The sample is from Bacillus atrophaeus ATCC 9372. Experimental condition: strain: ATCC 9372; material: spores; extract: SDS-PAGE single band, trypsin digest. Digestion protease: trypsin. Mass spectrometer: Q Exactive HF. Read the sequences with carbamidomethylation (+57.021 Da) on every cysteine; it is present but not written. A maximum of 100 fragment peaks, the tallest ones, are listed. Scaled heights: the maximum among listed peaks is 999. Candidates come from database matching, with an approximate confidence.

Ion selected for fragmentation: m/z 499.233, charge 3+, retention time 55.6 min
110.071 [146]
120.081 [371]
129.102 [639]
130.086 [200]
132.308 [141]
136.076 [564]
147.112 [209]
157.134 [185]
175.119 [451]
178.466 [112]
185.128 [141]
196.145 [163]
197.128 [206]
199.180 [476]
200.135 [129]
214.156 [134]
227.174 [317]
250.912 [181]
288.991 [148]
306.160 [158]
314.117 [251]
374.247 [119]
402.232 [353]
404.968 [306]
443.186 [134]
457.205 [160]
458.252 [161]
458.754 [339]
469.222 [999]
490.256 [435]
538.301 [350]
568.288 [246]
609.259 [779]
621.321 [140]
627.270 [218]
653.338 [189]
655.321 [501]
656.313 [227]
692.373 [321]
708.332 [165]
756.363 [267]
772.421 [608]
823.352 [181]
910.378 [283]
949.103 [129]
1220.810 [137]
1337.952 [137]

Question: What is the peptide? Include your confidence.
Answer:
* EERPDVDSVYMR, 0.99

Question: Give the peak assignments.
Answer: {"y1": 175.119, "y2": 306.160, "y3": 469.222, "y4": 568.288, "y5": 655.321, "b5": 627.270, "b5-H2O": 609.259, "b6-H2O": 708.332, "b7-H2O": 823.352, "b8-H2O": 910.378, "imm(Y)": 136.076}

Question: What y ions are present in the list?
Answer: y1, y2, y3, y4 and y5.

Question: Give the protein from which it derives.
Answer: Spermatogenesis-associated protein 20-like TRX domain-containing protein (BATR1942_18470, A0ABM5M3A2), residues 87 to 98.

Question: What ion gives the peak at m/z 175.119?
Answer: The signal at m/z 175.119 is annotated y1: the last residue (R), charge 1+.

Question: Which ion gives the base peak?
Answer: Ion y3 is the peak at m/z 469.222: the last 3 residues (YMR), charge 1+.